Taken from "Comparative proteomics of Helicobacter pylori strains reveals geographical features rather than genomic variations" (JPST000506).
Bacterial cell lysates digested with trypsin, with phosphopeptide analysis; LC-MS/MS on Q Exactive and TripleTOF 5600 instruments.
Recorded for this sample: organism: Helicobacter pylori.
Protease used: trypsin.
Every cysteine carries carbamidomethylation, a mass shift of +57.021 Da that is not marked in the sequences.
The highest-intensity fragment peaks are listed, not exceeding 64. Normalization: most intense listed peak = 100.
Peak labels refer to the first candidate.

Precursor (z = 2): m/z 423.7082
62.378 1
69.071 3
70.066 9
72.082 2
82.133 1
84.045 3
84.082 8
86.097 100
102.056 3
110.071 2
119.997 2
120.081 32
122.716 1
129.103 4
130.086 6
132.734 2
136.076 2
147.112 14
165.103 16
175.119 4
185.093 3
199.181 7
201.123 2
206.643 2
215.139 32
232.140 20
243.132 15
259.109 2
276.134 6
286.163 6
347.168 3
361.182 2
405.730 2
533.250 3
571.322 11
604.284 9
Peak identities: y1 +R = 175.119, y2 +G = 232.140, y3 +D = 347.168, y4 +W = 533.250, y5 +A = 604.284, b2 +IE = 243.132, a2 = 215.139, immonium E-18 = 84.045, immonium L/I = 86.097, immonium E = 102.056
Peptide candidates: {"IEAWDGR": 0.99}
Formula: C37H55N11O12
Calculated monoisotopic mass: 845.4032 Da
Share of listed intensity explained: 56%
Measured neutral mass: 845.402 Da